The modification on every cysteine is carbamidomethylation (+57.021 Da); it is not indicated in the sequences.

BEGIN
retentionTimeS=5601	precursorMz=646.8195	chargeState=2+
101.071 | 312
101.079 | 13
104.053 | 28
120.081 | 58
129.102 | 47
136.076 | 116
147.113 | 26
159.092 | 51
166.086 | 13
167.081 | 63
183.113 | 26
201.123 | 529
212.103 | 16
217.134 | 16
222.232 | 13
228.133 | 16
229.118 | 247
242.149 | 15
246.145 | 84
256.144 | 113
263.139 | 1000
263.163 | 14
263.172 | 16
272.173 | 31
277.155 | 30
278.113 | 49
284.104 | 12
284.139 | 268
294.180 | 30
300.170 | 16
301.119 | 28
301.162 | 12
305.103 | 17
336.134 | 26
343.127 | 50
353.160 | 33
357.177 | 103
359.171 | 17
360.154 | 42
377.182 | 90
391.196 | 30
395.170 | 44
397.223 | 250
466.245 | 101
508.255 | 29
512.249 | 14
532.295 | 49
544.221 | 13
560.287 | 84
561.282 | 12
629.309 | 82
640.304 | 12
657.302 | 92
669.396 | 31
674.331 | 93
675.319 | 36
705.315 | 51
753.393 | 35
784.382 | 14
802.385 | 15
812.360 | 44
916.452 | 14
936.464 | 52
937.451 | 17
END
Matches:
1. DLQPWLYNPF	0.99
Elemental formula: C64H85N13O16
Calculated mass: 1291.6237 Da
Error: +0.6 ppm
Matched intensity: 75%
Bonds covered: 7 of 9
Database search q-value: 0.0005
Species: Psylliodes chrysocephalus
Measured neutral mass: 1291.624 Da
Peptide ends: one end was not made by the enzyme
Order taken from the database: D1-L2, P4-W5
Peak identities: 166.086 is y1, 263.139 is y2, 377.182 is y3, 936.464 is y7, 229.118 is b2, 357.177 is b3, 640.304 is b5, 753.393 is b6, 916.452 is b7, 359.171 is y3-18, 360.154 is y3-17, 201.123 is a2, 212.103 is internal NP, 242.149 is internal LQ, 256.144 is internal PW-28, 272.173 is internal WL-28, 277.155 is internal LY, 278.113 is internal YN, 284.139 is internal PW, 300.170 is internal WL, 391.196 is internal LYN, 397.223 is internal PWL, 560.287 is internal PWLY, 674.331 is internal PWLYN, 101.071 is imm. Q, 120.081 is imm. F, 136.076 is imm. Y, 159.092 is imm. W

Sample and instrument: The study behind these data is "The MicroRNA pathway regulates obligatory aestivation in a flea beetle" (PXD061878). Taxonomy: Psylliodes chrysocephalus. The proteins had been digested by trypsin. MS2 spectra: HCD, acquired on Q Exactive.